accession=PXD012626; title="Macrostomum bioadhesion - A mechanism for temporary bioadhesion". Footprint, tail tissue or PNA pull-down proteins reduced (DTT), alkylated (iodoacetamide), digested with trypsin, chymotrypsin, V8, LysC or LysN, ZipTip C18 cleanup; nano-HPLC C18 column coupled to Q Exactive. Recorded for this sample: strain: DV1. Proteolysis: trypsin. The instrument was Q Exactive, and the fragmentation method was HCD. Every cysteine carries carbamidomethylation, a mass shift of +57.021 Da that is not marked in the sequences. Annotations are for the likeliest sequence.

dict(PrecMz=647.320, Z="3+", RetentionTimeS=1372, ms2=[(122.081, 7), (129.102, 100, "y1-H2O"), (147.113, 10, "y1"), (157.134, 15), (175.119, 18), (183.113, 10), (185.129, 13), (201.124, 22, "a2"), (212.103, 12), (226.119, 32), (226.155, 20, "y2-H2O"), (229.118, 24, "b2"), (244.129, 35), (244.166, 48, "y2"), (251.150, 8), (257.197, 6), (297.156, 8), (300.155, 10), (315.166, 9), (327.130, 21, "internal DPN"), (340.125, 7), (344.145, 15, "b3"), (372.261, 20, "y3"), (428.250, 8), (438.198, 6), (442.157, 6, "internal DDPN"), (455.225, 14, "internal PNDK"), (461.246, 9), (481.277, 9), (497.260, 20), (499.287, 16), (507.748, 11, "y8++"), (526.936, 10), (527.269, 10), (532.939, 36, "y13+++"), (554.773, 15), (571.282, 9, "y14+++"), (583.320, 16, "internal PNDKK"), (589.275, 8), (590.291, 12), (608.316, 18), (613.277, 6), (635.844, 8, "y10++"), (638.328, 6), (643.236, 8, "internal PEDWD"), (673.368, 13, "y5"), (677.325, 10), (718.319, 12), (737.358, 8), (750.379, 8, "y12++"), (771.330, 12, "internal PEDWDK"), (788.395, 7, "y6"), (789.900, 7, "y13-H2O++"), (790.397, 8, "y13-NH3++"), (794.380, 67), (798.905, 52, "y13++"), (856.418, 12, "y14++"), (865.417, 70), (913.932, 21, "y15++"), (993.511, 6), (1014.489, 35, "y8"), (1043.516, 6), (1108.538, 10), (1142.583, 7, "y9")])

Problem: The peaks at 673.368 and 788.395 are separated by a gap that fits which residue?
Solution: They sit 115.027 apart, and that matches aspartate (D) (residue mass 115.027).

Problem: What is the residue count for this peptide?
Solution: It has 16 residues.

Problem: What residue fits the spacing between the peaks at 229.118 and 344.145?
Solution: Between the peaks lies a gap of 115.027, matching aspartate (D), for which the residue mass is 115.027.

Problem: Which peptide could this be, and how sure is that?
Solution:
1. IDDPNDKKPEDWDKPK, high, 99%
Probably co-isolated: LADKAGEFSQAR [z=2] - y1 175.12, b2 185.13, b3 300.16, b4 428.25, y4 461.25, b5 499.29, y5 608.32, y6 737.36, y7 794.38, y8 865.42, y9 993.51, y10 1108.54